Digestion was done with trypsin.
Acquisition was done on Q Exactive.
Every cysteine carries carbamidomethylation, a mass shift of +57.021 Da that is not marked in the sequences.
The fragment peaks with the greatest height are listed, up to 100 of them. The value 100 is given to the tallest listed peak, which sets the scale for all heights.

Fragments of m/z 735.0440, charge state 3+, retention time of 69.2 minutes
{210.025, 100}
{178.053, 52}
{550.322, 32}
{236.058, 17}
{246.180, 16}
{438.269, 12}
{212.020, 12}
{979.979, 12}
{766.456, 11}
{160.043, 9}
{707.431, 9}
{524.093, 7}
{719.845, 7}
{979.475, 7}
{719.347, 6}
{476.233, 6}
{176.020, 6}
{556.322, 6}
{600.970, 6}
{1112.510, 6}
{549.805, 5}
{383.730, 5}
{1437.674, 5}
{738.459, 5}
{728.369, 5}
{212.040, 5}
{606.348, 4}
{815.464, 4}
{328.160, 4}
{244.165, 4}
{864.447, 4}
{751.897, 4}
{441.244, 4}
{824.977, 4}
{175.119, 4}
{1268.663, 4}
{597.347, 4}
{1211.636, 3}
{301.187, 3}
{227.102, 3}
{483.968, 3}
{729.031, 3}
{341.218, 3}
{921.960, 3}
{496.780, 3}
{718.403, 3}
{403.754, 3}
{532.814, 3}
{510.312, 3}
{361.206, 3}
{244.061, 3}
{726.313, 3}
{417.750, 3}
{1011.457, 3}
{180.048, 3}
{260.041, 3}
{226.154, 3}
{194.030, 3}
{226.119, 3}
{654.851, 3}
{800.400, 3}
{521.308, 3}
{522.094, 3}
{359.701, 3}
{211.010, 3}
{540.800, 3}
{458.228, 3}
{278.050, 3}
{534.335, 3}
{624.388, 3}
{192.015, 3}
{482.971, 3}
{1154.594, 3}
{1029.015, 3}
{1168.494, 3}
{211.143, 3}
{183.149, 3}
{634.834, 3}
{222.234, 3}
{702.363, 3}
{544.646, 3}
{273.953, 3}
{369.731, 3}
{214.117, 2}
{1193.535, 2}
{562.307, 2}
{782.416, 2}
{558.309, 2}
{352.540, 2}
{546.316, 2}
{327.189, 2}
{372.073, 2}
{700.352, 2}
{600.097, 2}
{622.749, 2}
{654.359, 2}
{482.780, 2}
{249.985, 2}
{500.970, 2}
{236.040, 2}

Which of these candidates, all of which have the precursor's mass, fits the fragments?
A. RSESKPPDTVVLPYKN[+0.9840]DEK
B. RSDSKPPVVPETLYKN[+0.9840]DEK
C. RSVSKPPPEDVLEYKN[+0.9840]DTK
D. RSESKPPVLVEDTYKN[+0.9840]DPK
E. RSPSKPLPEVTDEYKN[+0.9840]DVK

Best fit: E
The b and y ion matches total 2 for A, 1 for B, 1 for C, 4 for D and 19 for E.

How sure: confident, 99%
Peak identities:
mz,ion
246.180,y2
327.189,b6^2
361.206,y3
383.730,b7^2
458.228,y4-H2O
476.233,y4
496.780,b9^2
546.316,b10^2
556.322,b5
654.359,b12^2
719.347,y12^2
719.845,y12^2 13C
729.031,p-H2O^3
738.459,a7
766.456,b7
800.400,b14^2
864.447,b15^2
921.960,b16^2
979.475,b17^2
979.979,b17^2 13C
1011.457,y8
1029.015,b18^2
1112.510,y9
1437.674,y12